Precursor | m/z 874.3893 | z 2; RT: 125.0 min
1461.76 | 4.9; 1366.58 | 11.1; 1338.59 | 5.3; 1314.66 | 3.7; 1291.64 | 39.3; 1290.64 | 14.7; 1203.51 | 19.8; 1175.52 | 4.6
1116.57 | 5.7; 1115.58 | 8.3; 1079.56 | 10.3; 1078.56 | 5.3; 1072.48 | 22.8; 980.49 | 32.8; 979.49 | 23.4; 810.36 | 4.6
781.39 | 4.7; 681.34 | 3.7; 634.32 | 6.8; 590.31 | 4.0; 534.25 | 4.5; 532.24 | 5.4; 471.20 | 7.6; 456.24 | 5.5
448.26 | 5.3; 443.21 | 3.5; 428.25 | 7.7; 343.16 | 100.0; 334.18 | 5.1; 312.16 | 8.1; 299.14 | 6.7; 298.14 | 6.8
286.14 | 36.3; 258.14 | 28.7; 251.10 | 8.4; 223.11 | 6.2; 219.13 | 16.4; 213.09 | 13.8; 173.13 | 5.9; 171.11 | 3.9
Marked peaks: 219.13 [y2+ +SL], 471.20 [b4+], 681.34 [b6+ +PI], 1072.48 [b9+ +EFD], 1203.51 [b10+ +M], 1366.58 [b11+ +Y], 443.21 [a4+], 1175.52 [a10+], 1338.59 [a11+]
Suggested sequence: MTTHPIEFDMYYSL [0.90]
Modified residues: none; Precursor error: +0.4 ppm; Matched intensity: 18%; Cleavages seen: 6 of 13; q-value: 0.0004; Protein match: Glutamine synthetase (glnA, Q1LLN5); Protein's organism: Cupriavidus metallidurans; Measured neutral mass: 1746.764 Da

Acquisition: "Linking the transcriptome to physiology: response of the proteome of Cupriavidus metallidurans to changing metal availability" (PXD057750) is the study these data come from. The sample originates from Cupriavidus metallidurans CH34. The sample: medium: Tris-buffered mineral salt medium with sodium gluconate. Peptides were generated by digestion with trypsin. Which instrument and fragmentation? Orbitrap Exploris 480 and HCD.